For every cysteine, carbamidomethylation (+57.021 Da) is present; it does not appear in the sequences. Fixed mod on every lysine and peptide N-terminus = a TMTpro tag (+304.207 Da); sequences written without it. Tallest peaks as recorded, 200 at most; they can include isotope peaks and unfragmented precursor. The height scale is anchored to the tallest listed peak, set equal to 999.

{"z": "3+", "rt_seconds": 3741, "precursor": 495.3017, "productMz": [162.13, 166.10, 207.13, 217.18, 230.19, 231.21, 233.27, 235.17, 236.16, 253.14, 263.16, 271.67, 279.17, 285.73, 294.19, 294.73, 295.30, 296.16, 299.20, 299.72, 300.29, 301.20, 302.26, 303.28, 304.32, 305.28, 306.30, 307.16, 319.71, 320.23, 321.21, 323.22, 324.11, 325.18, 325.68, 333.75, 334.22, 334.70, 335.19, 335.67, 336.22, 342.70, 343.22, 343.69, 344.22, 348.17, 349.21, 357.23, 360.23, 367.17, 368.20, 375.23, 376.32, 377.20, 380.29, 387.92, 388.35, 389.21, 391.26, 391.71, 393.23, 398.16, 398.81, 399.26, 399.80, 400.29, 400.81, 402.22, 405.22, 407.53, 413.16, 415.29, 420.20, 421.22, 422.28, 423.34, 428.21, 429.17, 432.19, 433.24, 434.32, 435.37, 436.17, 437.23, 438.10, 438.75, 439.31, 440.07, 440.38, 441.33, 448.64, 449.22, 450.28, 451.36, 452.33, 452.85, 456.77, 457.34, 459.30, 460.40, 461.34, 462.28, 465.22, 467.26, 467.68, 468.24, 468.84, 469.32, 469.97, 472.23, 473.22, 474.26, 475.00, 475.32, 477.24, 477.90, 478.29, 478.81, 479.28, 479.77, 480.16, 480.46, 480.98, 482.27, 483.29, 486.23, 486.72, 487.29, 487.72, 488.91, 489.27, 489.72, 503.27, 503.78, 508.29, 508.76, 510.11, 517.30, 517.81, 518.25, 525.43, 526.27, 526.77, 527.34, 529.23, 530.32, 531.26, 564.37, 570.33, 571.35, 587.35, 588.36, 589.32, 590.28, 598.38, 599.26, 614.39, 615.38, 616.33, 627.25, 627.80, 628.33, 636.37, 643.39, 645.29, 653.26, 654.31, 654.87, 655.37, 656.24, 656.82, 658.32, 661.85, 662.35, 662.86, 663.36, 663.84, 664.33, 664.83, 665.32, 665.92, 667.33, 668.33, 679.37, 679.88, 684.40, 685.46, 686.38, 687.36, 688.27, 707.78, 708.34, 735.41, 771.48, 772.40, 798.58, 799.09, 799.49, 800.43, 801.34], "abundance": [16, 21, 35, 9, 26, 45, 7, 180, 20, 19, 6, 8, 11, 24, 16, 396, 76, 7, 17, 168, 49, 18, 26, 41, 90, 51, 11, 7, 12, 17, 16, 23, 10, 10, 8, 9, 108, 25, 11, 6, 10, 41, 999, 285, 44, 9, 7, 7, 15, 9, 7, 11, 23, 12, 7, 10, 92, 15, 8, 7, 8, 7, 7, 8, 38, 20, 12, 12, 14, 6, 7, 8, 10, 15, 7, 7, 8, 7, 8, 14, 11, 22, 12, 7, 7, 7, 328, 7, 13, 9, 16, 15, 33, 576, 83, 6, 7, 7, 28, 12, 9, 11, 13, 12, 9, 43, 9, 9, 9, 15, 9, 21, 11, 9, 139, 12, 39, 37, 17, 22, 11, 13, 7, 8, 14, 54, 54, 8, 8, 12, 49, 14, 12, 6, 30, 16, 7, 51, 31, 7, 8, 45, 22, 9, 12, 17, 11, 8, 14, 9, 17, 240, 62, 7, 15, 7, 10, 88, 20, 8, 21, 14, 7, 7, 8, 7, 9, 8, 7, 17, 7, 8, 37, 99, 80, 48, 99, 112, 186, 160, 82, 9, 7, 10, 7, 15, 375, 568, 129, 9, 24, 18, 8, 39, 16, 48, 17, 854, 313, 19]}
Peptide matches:
1) YFALPHK	confident
Chemical formula: C60[13C]14H112N12[15N]4O15
Theoretical neutral mass: 1482.8844 Da
Error: -0.8 ppm
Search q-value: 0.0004
Observed mass: 1482.883 Da
Stretches of unproven order: none
Explained peaks:
343.22 → y3++
799.49 → b4
451.36 → y1
686.38 → b3
294.73 → y2++
685.46 → y3
800.43 → b4 13C
588.36 → y2
687.36 → b3 13C
615.38 → b2
452.33 → y1 13C
589.32 → y2 13C
517.30 → b6++
798.58 → y4
468.24 → b1
399.80 → y4++
435.37 → y5++
616.33 → b2 13C

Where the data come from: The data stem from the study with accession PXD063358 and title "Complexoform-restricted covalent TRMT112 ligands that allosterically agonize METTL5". In terms of species, the sample is from Homo sapiens. Sample conditions: strain: Ramos; material: cells; extract: streptavidin enrichment of probe-labelled proteins (protein-directed ABPP); method: TMT multiplex, MS3, Orbitrap; multiplexed conditions: DMSO or competitors FWG-1A, FWG-1B, FWG-2A, FWG-2B (50 µM, 3 h) followed by alkyne probes FWG-3A, FWG-3B, FWG-4A, FWG-4B (10 µM, 1 h); fraction: 01. Digestion enzyme: trypsin. Fragmentation: CID. Fragment masses are of low resolution, good to about 0.5 m/z.